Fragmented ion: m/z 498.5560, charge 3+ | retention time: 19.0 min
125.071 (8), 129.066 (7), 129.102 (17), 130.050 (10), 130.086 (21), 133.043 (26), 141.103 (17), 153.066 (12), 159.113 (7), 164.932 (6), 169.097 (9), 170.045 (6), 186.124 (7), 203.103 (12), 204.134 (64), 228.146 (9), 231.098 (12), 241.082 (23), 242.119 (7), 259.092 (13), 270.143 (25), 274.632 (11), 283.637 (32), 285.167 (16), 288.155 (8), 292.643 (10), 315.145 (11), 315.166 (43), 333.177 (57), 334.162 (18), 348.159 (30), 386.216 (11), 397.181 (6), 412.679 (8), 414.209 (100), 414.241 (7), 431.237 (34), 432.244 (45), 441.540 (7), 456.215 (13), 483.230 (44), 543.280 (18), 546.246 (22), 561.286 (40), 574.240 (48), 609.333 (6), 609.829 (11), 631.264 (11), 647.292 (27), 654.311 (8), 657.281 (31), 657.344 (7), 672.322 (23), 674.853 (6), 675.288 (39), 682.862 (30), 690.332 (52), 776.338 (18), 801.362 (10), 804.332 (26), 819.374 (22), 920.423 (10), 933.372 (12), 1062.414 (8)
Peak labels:
b4 414.209
y2 333.177
y5 690.332
b5 574.240
y3 432.244
y2-H2O 315.166
y4 561.286
b6 675.288
b6-H2O 657.281
a6 647.292
b7 804.332
imm C(cam) 133.043
y5-H2O 672.322
internal-EE-H2O 241.082
y6 819.374
a5 546.246
y1-NH3 130.086
a7 776.338
y4-H2O 543.280
y1-H2O 129.102
b3 285.167
internal-EE 259.092
internal-TE-CO 203.103
internal-TE 231.098
b8 933.372
a4 386.216
y7 920.423
y6-H2O 801.362
b2 228.146
b9 1062.414
internal-AG 129.066
b4-NH3 397.181
ID: RAGEC[Carbamidomethyl]TEEEVE[Carbamidomethyl]K
ID confidence: 55%
Other contenders: RAGEC[Carbamidomethyl]TEEEVEK[Carbamidomethyl] (20%); anything else (25%)
The doubt is over which residue is modified.
Measured neutral mass: 1492.646 Da

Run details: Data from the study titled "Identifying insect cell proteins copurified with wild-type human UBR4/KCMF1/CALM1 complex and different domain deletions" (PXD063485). Taxon: Trichoplusia ni. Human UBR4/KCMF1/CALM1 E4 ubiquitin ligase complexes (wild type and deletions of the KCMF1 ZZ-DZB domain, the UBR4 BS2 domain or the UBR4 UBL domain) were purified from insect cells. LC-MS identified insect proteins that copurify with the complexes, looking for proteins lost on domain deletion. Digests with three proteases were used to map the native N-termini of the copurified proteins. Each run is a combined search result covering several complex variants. Experimental condition: strain: High Five cells; material: purified recombinant human UBR4/KCMF1/CALM1 complex with copurified insect proteins; extract: HisTrap affinity and size-exclusion purification. Protease: trypsin. Fragmentation: HCD; instrument: Orbitrap Exploris 480.